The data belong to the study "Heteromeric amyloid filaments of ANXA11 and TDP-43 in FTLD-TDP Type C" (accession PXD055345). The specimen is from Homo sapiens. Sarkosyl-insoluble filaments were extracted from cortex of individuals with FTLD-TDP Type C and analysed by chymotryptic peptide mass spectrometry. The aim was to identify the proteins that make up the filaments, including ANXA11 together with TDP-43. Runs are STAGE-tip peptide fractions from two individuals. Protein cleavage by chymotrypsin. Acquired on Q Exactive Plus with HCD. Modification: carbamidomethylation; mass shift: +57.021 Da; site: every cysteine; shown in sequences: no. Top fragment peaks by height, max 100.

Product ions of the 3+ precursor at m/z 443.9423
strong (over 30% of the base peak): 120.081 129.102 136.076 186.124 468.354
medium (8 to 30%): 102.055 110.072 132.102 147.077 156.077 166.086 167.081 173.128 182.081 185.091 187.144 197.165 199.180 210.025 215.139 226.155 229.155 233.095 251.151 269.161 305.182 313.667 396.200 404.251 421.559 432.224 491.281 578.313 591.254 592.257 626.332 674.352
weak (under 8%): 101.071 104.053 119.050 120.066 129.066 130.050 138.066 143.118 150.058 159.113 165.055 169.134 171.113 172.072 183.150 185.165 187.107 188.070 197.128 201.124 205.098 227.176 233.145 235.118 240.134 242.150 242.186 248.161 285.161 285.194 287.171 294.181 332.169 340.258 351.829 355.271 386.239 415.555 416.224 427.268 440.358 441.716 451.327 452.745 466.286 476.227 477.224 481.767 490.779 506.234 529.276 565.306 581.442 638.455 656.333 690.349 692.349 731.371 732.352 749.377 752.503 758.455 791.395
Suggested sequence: KLLIIGNSSVGKT [40%] / KILIIGNSSVGKT [40%] / KLLLIGNSSVGKT [20%]
I/L variants: identical fragment masses.
Fragment ions, taking the likeliest candidate: 102.055: y1-H2O, 120.066: y1, 169.134: b3-H2O++, 242.186: b2, 248.161: y2, 287.171: y3-H2O, 305.182: y3, 355.271: b3, 386.239: y4-H2O, 404.251: y4, 440.358: a4, 451.327: b4-NH3, 468.354: b4, 491.281: y5, 578.313: y6, 581.442: b5, 638.455: b6, 674.352: y7-H2O, 692.349: y7, 731.371: y8-H2O, 732.352: y8-NH3, 749.377: y8, 752.503: b7